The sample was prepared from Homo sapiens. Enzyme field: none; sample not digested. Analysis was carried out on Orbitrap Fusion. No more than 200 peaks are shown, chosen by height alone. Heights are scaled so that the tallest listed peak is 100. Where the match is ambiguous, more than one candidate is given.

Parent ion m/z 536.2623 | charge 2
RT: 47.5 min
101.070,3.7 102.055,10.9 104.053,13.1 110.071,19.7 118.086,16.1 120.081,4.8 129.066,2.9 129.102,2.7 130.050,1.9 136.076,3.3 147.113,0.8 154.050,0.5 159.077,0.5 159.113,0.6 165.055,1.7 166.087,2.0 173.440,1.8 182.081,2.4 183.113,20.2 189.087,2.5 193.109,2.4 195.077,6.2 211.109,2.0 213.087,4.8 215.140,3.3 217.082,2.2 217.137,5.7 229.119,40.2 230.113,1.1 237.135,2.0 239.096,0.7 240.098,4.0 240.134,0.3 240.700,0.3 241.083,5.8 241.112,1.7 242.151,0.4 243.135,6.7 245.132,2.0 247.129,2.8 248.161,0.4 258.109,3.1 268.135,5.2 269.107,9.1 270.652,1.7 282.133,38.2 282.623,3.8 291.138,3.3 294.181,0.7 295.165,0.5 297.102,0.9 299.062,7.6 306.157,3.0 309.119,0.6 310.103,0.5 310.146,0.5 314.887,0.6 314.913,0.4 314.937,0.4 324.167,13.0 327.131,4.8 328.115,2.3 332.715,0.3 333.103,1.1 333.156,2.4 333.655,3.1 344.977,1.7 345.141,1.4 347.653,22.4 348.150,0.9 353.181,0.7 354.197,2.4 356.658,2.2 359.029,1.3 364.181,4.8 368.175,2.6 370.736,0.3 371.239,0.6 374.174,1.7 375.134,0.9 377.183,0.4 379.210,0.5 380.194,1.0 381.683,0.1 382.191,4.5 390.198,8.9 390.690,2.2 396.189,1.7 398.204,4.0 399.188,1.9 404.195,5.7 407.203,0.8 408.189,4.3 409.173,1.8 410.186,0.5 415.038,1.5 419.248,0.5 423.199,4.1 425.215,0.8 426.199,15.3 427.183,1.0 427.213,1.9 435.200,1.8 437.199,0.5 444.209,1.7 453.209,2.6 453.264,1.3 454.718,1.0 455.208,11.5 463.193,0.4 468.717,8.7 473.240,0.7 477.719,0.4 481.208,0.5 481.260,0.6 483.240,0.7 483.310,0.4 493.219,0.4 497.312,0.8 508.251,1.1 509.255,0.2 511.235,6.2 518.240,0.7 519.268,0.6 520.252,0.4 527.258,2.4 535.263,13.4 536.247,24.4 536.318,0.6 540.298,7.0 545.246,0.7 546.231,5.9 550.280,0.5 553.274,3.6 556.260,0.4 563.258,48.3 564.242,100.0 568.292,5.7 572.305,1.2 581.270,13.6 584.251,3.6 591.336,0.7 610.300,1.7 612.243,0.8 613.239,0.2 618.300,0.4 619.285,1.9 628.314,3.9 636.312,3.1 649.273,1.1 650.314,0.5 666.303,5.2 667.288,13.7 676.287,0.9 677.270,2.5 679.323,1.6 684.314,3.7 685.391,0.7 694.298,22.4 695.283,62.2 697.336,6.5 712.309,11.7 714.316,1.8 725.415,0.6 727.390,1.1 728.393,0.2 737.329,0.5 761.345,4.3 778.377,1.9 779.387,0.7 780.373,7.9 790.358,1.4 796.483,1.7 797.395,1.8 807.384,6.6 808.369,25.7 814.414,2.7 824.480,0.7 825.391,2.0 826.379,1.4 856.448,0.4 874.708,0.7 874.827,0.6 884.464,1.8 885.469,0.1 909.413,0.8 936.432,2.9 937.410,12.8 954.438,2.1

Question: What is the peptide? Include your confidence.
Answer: QESVHMIEV
Match confidence: 99%
Also possible: none in contention

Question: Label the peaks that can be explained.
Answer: a1 = 101.070; imm E = 102.055; imm M = 104.053; imm H = 110.071; y1 = 118.086; ES-CO internal = 189.087; IE-CO internal = 215.140; ES internal = 217.082; MI-CO internal = 217.137; y2-H2O = 229.119; a2 = 230.113; VH internal = 237.135; b2-H2O = 240.098; b2-NH3 = 241.083; HM-CO internal = 241.112; IE internal = 243.135; MI internal = 245.132; y2 = 247.129; b2 = 258.109; HM internal = 269.107; b5-H2O^2+ = 282.133; b5-NH3^2+ = 282.623; b5^2+ = 291.138; SVH-H2O internal = 306.157; SVH internal = 324.167; b3-H2O = 327.131; b3-NH3 = 328.115; b3 = 345.141; b6-H2O^2+ = 347.653; b6^2+ = 356.658; VHM internal = 368.175; MIE internal = 374.174; HMI internal = 382.191; b7-H2O^2+ = 404.195; b4-H2O = 426.199; b4-NH3 = 427.183; b4 = 444.209; ESVH internal = 453.209; SVHM internal = 455.208; b8-H2O^2+ = 468.717; y4-H2O = 473.240; b8^2+ = 477.719; VHMI internal = 481.260; HMIE internal = 511.235; precursor-H2O^2+ = 527.258; a5 = 553.274; b5-H2O = 563.258; b5-NH3 = 564.242; b5 = 581.270; y5-H2O = 610.300; y5 = 628.314; a6 = 684.314; b6-H2O = 694.298; b6-NH3 = 695.283; b6 = 712.309; a7 = 797.395; b7-H2O = 807.384; b7-NH3 = 808.369; y7 = 814.414; b7 = 825.391; b8-H2O = 936.432; b8-NH3 = 937.410; b8 = 954.438

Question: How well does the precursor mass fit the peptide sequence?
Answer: The calculated m/z is 536.2606, so the error is +3.2 ppm.

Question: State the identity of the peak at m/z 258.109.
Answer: m/z 258.109, ion b2, the first 2 residues (QE), charge 1+.

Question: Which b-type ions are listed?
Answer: b2, b3, b4, b5, b6, b7 and b8.